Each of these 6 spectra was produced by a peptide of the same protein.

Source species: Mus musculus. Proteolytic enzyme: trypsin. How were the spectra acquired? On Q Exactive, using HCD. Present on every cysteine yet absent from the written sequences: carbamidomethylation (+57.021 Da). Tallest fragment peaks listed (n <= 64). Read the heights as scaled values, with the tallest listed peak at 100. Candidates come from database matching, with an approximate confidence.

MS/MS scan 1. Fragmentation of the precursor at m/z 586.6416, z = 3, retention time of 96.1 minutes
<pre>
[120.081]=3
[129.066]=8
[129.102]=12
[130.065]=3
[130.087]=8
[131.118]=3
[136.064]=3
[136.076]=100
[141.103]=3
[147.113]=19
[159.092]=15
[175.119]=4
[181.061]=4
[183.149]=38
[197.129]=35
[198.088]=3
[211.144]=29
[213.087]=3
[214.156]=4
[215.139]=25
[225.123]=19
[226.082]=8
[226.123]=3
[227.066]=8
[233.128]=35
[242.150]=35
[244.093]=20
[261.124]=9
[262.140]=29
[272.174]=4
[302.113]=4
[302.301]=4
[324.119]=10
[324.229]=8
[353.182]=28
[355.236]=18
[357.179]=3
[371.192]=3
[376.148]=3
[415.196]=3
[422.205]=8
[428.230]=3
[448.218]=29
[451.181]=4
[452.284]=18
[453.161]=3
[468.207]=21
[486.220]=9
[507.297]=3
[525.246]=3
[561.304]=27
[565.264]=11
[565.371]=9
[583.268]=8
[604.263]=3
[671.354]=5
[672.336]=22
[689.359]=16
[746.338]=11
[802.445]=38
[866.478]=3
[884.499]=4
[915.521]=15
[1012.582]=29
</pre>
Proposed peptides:
  ELQDPYPLLQLWDK (0.99)
Annotated peaks:
| m/z | ion |
|---|---|
| 136.076 | imm. Y |
| 183.149 | PL-CO internal |
| 802.445 | y(6) |
| 233.128 | PY-CO internal |
| 242.150 | LQ internal |
| 448.218 | y(3) |
| 262.140 | y(2) |
| 1012.582 | y(8) |
| 211.144 | PL internal |
| 353.182 | b(3)-H2O |
| 561.304 | y(4) |
| 215.139 | a(2) |
| 672.336 | y(5)-NH3 |
| 468.207 | b(4)-H2O |
| 244.093 | QD internal |
| 147.113 | y(1) |
| 225.123 | b(2)-H2O |
| 452.284 | PLLQ internal |
| 355.236 | LLQ internal |
| 689.359 | y(5) |
| 915.521 | y(7) |
| 159.092 | imm. W |
| 129.102 | y(1)-H2O |
| 746.338 | b(6) |
| 565.264 | b(5)-H2O |
| 565.371 | PLLQL internal |
| 261.124 | PY internal |
| 486.220 | b(4) |
| 583.268 | b(5) |
| 130.087 | y(1)-NH3 |
| 324.229 | PLL internal |
| 671.354 | y(5)-H2O |
| 214.156 | LQ-CO internal |
| 302.113 | WD internal |
| 213.087 | DP internal |
| 415.196 | LWD internal |
| 428.230 | QLW internal |
| 371.192 | b(3) |
| 357.179 | LQD internal |
| 376.148 | DPY internal |

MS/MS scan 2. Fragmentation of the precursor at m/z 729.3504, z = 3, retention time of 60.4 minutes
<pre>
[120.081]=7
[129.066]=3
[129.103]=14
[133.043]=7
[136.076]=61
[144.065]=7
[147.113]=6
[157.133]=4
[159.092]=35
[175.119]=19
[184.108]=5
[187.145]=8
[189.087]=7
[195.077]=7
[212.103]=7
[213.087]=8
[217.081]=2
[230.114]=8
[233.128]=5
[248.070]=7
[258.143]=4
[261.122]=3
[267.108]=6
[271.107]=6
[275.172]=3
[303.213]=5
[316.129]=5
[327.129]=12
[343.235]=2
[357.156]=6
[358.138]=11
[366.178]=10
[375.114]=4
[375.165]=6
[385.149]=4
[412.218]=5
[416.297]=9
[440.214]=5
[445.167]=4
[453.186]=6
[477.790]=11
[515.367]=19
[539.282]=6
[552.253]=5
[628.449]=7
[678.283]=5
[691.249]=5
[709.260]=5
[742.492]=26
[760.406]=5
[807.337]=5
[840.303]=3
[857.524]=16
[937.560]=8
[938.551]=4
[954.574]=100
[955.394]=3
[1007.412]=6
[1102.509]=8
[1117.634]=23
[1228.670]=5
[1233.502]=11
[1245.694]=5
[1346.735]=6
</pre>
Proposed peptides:
  NPYSSCMTQYPDNIVLKR (0.99)
Annotated peaks:
| m/z | ion |
|---|---|
| 954.574 | y(8) |
| 136.076 | imm. Y |
| 742.492 | y(6) |
| 1117.634 | y(9) |
| 515.367 | y(4) |
| 175.119 | y(1) |
| 857.524 | y(7) |
| 327.129 | PDN internal |
| 358.138 | b(3)-NH3 |
| 477.790 | y(8)²⁺ |
| 416.297 | y(3) |
| 230.114 | TQ internal |
| 213.087 | PD internal |
| 195.077 | b(2)-NH3 |
| 133.043 | imm. C(cam) |
| 212.103 | b(2) |
| 628.449 | y(5) |
| 248.070 | SC internal |
| 375.165 | b(3) |
| 357.156 | b(3)-H2O |
| 1346.735 | y(11) |
| 539.282 | PDNIV internal |
| 303.213 | y(2) |
| 1228.670 | y(10)-NH3 |
| 440.214 | PDNI internal |
| 709.260 | b(6) |
| 1245.694 | y(10) |
| 184.108 | a(2) |
| 691.249 | b(6)-H2O |
| 233.128 | PY-CO internal |
| 445.167 | b(4)-NH3 |
| 261.122 | PY internal |
| 840.303 | b(7) |

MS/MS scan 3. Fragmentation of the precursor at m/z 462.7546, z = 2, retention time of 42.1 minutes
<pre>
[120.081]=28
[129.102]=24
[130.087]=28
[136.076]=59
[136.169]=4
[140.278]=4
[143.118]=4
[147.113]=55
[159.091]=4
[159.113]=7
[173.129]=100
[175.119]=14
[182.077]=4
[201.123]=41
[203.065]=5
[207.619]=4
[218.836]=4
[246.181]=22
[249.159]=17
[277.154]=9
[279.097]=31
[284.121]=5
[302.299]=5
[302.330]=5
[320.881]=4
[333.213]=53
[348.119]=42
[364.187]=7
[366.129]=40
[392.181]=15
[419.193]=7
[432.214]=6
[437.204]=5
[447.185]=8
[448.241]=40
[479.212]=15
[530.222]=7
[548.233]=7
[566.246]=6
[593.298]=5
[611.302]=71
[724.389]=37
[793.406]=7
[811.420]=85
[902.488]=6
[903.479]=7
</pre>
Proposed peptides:
  ISIYDSVK (0.99)
Annotated peaks:
| m/z | ion |
|---|---|
| 173.129 | a(2) |
| 811.420 | y(7) |
| 611.302 | y(5) |
| 136.076 | imm. Y |
| 147.113 | y(1) |
| 333.213 | y(3) |
| 348.119 | YDS-H2O internal |
| 201.123 | b(2) |
| 448.241 | y(4) |
| 366.129 | YDS internal |
| 724.389 | y(6) |
| 279.097 | YD internal |
| 130.087 | y(1)-NH3 |
| 129.102 | y(1)-H2O |
| 246.181 | y(2) |
| 249.159 | IY-CO internal |
| 392.181 | IYD internal |
| 479.212 | SIYD internal |
| 277.154 | IY internal |
| 364.187 | SIY internal |
| 793.406 | y(7)-H2O |
| 203.065 | DS internal |
| 593.298 | y(5)-H2O |

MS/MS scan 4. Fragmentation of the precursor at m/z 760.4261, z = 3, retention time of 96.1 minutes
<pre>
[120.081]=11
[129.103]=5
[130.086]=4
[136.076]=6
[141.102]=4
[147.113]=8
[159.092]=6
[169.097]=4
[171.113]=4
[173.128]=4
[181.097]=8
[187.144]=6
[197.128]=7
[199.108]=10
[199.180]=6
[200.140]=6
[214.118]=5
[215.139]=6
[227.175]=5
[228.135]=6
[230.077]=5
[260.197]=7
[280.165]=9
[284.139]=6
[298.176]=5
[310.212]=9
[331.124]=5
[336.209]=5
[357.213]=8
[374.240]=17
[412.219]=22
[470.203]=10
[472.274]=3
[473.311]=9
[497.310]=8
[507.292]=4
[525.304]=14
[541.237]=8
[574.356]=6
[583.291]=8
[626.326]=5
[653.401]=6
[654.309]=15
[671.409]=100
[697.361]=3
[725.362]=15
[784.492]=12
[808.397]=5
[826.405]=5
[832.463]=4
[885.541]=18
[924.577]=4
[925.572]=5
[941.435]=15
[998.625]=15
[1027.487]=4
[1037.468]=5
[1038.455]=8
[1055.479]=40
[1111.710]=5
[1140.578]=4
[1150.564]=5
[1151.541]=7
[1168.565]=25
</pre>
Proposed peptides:
  APWGELATDNIILTIPTVNLK (0.99)
Annotated peaks:
| m/z | ion |
|---|---|
| 671.409 | y(6) |
| 1055.479 | b(10) |
| 1168.565 | b(11) |
| 412.219 | PTVN internal |
| 885.541 | y(8) |
| 374.240 | y(3) |
| 725.362 | b(7) |
| 941.435 | b(9) |
| 998.625 | y(9) |
| 525.304 | PTVNL internal |
| 784.492 | y(7) |
| 470.203 | PWGE internal |
| 199.108 | PT internal |
| 280.165 | PTV-H2O internal |
| 473.311 | y(4) |
| 583.291 | PWGEL internal |
| 541.237 | b(5) |
| 147.113 | y(1) |
| 181.097 | PT-H2O internal |
| 357.213 | y(3)-NH3 |
| 1038.455 | b(10)-NH3 |
| 1151.541 | b(11)-NH3 |
| 197.128 | LT-H2O internal |
| 260.197 | y(2) |
| 187.144 | LT-CO internal |
| 574.356 | y(5) |
| 200.140 | NI-CO internal |
| 199.180 | II-CO internal |
| 653.401 | y(6)-H2O |
| 284.139 | PW internal |
| 215.139 | LT internal |
| 228.135 | NI internal |
| 159.092 | imm. W |
| 230.077 | DN internal |
| 826.405 | b(8) |
| 1037.468 | b(10)-H2O |
| 298.176 | PTV internal |
| 336.209 | y(6)²⁺ |
| 1111.710 | y(10) |
| 331.124 | TDN internal |
| 129.103 | y(1)-H2O |
| 214.118 | VN internal |
| 808.397 | b(8)-H2O |
| 227.175 | II internal |
| 171.113 | PT-CO internal |
| 130.086 | y(1)-NH3 |
| 169.097 | b(2) |
| 1027.487 | a(10) |
| 141.102 | a(2) |

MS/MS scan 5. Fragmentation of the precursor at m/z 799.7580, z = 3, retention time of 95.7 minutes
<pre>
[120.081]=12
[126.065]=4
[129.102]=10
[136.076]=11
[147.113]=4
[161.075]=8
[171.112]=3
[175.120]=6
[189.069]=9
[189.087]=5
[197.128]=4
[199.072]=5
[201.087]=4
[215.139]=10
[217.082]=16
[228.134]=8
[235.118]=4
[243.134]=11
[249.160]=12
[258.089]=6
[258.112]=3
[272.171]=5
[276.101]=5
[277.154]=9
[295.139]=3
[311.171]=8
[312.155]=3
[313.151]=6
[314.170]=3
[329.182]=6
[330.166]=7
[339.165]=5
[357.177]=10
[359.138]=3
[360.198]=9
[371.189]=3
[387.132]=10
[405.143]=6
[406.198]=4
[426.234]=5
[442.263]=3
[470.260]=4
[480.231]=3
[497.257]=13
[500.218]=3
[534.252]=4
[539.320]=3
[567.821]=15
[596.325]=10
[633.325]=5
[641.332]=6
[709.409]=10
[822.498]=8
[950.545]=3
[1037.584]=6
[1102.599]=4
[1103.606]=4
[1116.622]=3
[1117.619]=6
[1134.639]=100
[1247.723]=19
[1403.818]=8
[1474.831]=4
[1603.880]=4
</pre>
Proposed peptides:
  GMSEIYIEAGVIPSQLLVHGQR (0.99)
Annotated peaks:
| m/z | ion |
|---|---|
| 1134.639 | y(10) |
| 1247.723 | y(11) |
| 217.082 | SE internal |
| 567.821 | y(10)²⁺ |
| 497.257 | y(4) |
| 249.160 | IY-CO internal |
| 136.076 | imm. Y |
| 243.134 | EI internal |
| 215.139 | EI-CO internal |
| 596.325 | y(5) |
| 387.132 | b(4)-H2O |
| 709.409 | y(6) |
| 357.177 | EAGV internal |
| 277.154 | IY internal |
| 189.069 | b(2) |
| 360.198 | y(3) |
| 822.498 | y(7) |
| 311.171 | SQL-H2O internal |
| 161.075 | a(2) |
| 228.134 | AGV internal |
| 1403.818 | y(13) |
| 330.166 | SEI internal |
| 329.182 | SQL internal |
| 1037.584 | y(9) |
| 175.120 | y(1) |
| 405.143 | b(4) |
| 313.151 | PSQ internal |
| 1117.619 | y(10)-NH3 |
| 258.089 | b(3)-H2O |
| 276.101 | b(3) |
| 199.072 | SE-H2O internal |
| 189.087 | SE-CO internal |
| 426.234 | IPSQ internal |
| 406.198 | EIY internal |
| 201.087 | EA internal |
| 1603.880 | y(15) |
| 314.170 | IEA internal |
| 312.155 | SEI-H2O internal |
| 539.320 | PSQLL internal |
| 950.545 | y(8) |
| 500.218 | b(5)-H2O |
| 442.263 | SQLL internal |
| 295.139 | PSQ-H2O internal |
| 371.189 | IEAG internal |
| 480.231 | y(4)-NH3 |
| 1116.622 | y(10)-H2O |

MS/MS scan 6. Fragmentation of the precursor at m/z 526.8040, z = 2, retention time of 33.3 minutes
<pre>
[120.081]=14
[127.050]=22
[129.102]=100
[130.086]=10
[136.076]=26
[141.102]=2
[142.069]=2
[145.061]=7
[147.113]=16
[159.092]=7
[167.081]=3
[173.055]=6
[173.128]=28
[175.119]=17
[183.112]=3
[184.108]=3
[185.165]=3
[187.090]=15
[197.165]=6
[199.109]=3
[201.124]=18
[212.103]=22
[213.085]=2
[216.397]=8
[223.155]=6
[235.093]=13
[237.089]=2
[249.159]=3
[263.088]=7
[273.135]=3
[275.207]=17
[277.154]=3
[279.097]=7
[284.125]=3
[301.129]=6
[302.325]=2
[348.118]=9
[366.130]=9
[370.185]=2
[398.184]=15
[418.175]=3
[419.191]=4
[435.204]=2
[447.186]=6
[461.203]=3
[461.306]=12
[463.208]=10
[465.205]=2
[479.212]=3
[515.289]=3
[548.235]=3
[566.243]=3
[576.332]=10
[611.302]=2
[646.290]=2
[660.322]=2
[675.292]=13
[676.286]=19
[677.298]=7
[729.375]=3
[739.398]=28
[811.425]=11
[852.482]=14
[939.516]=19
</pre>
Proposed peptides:
  ISIYDSVKK (0.99)
Annotated peaks:
| m/z | ion |
|---|---|
| 129.102 | y(1)-H2O |
| 173.128 | a(2) |
| 739.398 | y(6) |
| 136.076 | imm. Y |
| 939.516 | y(8) |
| 201.124 | b(2) |
| 275.207 | y(2) |
| 147.113 | y(1) |
| 852.482 | y(7) |
| 461.306 | y(4) |
| 576.332 | y(5) |
| 130.086 | y(1)-NH3 |
| 366.130 | YDS internal |
| 348.118 | YDS-H2O internal |
| 183.112 | b(2)-H2O |
| 479.212 | SIYD internal |

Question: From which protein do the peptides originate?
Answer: TRPM8 channel-associated factor 3 (Tcaf3, Q6QR59).

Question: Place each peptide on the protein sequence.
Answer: GMSEIYIEAGVIPSQLLVHGQR (223-244), NPYSSCMTQYPDNIVLKR (370-387), ISIYDSVK (455-462), ISIYDSVKK (455-463), APWGELATDNIILTIPTVNLK (650-670), ELQDPYPLLQLWDK (671-684).

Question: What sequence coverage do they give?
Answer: 9% of the protein: 84 of 914 residues.